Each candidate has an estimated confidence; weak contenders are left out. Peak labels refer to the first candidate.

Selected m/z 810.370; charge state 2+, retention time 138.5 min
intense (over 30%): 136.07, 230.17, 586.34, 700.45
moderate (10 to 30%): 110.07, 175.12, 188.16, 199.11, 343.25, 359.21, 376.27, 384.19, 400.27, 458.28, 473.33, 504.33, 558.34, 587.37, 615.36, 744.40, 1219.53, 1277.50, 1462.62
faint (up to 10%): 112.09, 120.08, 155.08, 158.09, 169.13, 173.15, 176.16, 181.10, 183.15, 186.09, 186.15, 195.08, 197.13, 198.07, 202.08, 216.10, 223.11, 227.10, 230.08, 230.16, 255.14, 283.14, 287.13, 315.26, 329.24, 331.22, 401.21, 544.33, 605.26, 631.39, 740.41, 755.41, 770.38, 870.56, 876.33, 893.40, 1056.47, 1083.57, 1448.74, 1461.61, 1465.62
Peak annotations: 175.12 y1, 401.21 y3, 876.33 y6, 1277.50 y10, 343.25 b1, 544.33 b3, 615.36 b4, 744.40 b5, 893.40 b6, 1056.47 b7, 1219.53 b8, 158.09 y1-17, 287.13 y2-17, 384.19 y3-17, 315.26 a1, 587.37 a4, 112.09 imm R-17, 136.07 imm Y, 230.17 cleaved tag
Matches:
* [+229.1629]-LNSAEC[+45.9877]YYPER | almost certain, 99%
Formula: C67[13C]4H107N16[15N]O22S2 | Calculated mass: 1618.7323 Da | Bond coverage: 8 of 10 | Measured neutral mass: 1618.725 Da

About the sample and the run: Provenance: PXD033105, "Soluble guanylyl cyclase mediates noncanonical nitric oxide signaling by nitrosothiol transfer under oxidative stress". Organisms in this study: Mus musculus and Rattus norvegicus. Peptides were generated by digestion with trypsin. The mass spectrometer was Q Exactive HF.